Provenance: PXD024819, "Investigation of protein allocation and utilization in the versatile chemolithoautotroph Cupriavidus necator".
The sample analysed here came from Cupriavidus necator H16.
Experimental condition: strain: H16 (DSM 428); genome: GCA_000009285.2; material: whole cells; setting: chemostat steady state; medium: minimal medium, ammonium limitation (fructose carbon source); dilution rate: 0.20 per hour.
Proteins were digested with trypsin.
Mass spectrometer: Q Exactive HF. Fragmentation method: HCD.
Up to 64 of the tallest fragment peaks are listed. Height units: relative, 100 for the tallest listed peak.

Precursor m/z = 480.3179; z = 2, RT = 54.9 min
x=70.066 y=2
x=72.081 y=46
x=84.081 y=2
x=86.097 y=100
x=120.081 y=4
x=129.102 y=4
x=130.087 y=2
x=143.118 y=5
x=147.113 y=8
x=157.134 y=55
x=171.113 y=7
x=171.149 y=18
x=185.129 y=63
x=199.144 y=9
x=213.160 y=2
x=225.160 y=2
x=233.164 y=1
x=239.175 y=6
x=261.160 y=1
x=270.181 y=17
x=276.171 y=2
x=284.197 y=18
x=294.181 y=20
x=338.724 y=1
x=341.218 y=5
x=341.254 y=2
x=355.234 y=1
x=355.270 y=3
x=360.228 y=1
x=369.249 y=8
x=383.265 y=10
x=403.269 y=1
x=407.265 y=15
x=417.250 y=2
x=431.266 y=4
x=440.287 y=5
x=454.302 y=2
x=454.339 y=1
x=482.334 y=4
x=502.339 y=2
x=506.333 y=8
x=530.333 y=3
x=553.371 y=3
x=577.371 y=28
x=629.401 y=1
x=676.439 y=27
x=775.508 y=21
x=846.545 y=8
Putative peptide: LAVVAVLFK
Conf.: 99%
Alternatives: nothing close
Modifications: none | Formula: C48H82N10O10 | Calculated monoisotopic mass: 958.6215 Da | Precursor error: -0.3 ppm | Matched intensity: 94% | Backbone bonds with an ion: 8 of 8 | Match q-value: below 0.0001 | Taxon: Cupriavidus necator | Measured neutral mass: 958.621 Da | Order taken from the database: none
Peak annotations: y1 at 147.113, y2 at 294.181, y3 at 407.265, y4 at 506.333, y5 at 577.371, y6 at 676.439, y6^2 at 338.724, y7 at 775.508, y8 at 846.545, b2 at 185.129, b3 at 284.197, b4 at 383.265, b5 at 454.302, b6 at 553.371, y1-18 at 129.102, y1-17 at 130.087, y2-18 at 276.171, a2 at 157.134, a4 at 355.270, int AV-28 at 143.118, int AV at 171.113, int VV-28 at 171.149, int VV at 199.144, int VL at 213.160, int LF-28 at 233.164, int LF at 261.160, int AVV at 270.181, int AVVA at 341.218, int VLF at 360.228, int VVAV at 369.249, int AVLF at 431.266, imm V at 72.081, imm K-17 at 84.081, imm L/I at 86.097, imm F at 120.081